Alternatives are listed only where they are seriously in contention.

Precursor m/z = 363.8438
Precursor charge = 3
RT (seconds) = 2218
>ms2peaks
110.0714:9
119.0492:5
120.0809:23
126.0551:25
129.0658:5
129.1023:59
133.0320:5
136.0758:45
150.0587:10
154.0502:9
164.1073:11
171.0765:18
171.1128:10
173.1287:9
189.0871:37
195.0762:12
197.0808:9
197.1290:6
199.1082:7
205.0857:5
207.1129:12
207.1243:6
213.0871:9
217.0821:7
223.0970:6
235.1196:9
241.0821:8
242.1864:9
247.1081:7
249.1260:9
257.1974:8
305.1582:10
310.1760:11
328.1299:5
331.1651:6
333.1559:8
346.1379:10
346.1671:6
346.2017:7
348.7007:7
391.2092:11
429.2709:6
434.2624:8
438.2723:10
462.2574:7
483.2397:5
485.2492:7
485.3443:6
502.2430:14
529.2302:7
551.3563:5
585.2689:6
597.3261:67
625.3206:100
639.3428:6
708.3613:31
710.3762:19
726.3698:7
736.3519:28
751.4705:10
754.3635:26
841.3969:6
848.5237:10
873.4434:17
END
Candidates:
* SEYARPHVM [near certain, 99%]
Modified residues: none
Error: +2.1 ppm
Cleavages seen: 6 of 8
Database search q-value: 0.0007
Observed mass: 1088.510 Da
Assignments: y1+ +M (150.0587) | y2+ +V (249.1260) | y4+ +PH (483.2397) | y5+ +R (639.3428) | y6+ +A (710.3762) | y7+ +Y (873.4434) | b2+ +SE (217.0821) | b7+ (841.3969) | a2+ (189.0871) | immonium H (110.0714) | immonium Y (136.0758)

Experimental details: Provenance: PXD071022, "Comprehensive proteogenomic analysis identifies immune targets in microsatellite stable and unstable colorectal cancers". This one is from Homo sapiens. Recorded for this sample: material: primary tumor tissue (sigmoid colon); clinical group: colon adenocarcinoma; extract: HLA class I peptides (W6/32 immunoprecipitation). Enzyme field: none; sample not digested. Instrument = Orbitrap Ascend.